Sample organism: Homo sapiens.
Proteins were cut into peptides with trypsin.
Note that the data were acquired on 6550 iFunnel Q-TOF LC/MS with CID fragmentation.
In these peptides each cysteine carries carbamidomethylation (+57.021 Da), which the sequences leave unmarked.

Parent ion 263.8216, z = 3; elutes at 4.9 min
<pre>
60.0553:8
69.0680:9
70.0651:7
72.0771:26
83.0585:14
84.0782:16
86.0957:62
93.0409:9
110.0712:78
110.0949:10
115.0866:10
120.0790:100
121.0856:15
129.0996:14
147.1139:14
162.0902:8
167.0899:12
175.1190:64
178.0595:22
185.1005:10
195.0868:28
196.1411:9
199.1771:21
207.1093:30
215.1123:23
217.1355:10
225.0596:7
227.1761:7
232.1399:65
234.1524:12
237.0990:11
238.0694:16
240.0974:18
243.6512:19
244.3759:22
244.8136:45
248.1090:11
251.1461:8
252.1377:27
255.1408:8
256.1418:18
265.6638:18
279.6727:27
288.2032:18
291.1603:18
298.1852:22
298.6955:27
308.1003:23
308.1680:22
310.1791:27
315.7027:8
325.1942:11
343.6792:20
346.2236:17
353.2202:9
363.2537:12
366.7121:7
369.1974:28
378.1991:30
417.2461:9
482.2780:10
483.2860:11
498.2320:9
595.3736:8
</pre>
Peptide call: GHLIHGR, 0.99
Modifications: none
Calculated mass: 788.4406 Da
Error: +3.1 ppm
Cleavages seen: 6 of 6
Source protein: Acid ceramidase (ASAH1, Q13510)
Species: Homo sapiens
Measured neutral mass: 788.443 Da
Order not shown by the fragments: none
Fragment matches: imm. L/I 86.0957, imm. H 110.0712, a2 167.0899, y1 175.1190, y3 2+ 185.1005, b2 195.0868, y2-NH3 215.1123, y2 232.1399, y6 3+ 244.8136, y5 2+ 298.1852, b3 308.1680, y6 2+ 366.7121, y3 369.1974, y4 482.2780, y5 595.3736